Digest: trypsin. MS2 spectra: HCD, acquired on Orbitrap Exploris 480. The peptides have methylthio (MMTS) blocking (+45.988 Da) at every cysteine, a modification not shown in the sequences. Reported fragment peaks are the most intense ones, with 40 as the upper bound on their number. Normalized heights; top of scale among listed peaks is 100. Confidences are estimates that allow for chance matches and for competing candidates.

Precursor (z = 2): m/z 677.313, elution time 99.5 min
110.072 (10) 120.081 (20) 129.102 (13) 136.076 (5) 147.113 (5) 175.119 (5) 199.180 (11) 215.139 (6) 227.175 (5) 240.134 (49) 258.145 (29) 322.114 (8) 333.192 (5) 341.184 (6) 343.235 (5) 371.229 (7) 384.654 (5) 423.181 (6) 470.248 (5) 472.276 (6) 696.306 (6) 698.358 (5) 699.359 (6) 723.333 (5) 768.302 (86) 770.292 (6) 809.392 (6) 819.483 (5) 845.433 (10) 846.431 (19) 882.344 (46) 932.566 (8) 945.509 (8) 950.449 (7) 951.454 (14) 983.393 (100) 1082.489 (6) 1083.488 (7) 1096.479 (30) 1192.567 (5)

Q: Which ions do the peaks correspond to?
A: y1 at 175.119, internal II-CO at 199.180, internal IT at 215.139, internal II at 227.175, b3-H2O at 240.134, b3 at 258.145, a4 at 343.235, b4 at 371.229, y6²⁺ at 384.654, y3 at 423.181, b5 at 472.276, y6 at 768.302, y7 at 882.344, y8 at 983.393, y9 at 1096.479

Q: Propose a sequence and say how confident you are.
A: GSIITNPCVVCR
Confidence: very strong, 99%

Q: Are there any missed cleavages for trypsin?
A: No, none.

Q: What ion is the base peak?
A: That peak, m/z 983.393, is y8: the last 8 residues (TNPCVVCR), charge 1+.

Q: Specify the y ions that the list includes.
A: y1, y3, y6, y7, y8 and y9.